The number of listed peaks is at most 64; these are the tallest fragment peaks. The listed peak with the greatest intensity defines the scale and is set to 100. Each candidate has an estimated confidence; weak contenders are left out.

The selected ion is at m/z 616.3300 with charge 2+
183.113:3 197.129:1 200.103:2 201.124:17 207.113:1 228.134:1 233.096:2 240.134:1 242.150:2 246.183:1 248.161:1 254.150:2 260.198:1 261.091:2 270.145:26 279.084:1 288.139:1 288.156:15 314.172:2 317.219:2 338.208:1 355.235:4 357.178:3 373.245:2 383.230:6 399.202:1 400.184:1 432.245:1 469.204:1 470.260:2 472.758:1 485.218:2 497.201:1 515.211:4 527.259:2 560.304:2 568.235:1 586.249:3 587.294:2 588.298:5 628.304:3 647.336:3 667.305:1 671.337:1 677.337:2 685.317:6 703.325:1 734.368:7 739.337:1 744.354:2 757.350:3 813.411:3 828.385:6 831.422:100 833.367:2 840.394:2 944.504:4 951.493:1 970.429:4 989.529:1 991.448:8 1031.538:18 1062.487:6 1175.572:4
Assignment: SLSLPSSGADAVK
Certainty: very high
Molecular formula: C52H90N14O20
Error: -0.1 ppm
Explained intensity: 68%
Backbone bonds with an ion: 9 of 12
Observed mass: 1230.645 Da
Residues whose order the peaks leave open: S1-L2, G8-A9, V12-K13
Labelled peaks:
| m/z | ion |
|---|---|
| 831.422 | y9 |
| 270.145 | b3-18 |
| 1031.538 | y11 |
| 201.124 | b2 |
| 288.156 | b3 |
| 734.368 | y8 |
| 383.230 | b4-18 |
| 515.211 | int. PSSGAD |
| 944.504 | y10 |
| 813.411 | y9-18 |
| 647.336 | y7 |
| 183.113 | b2-18 |
| 357.178 | int. ADAV |
| 317.219 | y3 |
| 560.304 | y6 |
| 400.184 | int. PSSGA |
| 472.758 | y10(2+) |
| 432.245 | y4 |
| 246.183 | y2 |

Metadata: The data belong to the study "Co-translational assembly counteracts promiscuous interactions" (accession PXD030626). The analysed material came from Saccharomyces cerevisiae. Recorded for this sample: material: affinity pull-down eluate. The protease here was trypsin. Instrument | Orbitrap Fusion Lumos. These are deconvoluted peaks, so an ion of higher charge, the precursor included, can appear at its 1+ m/z.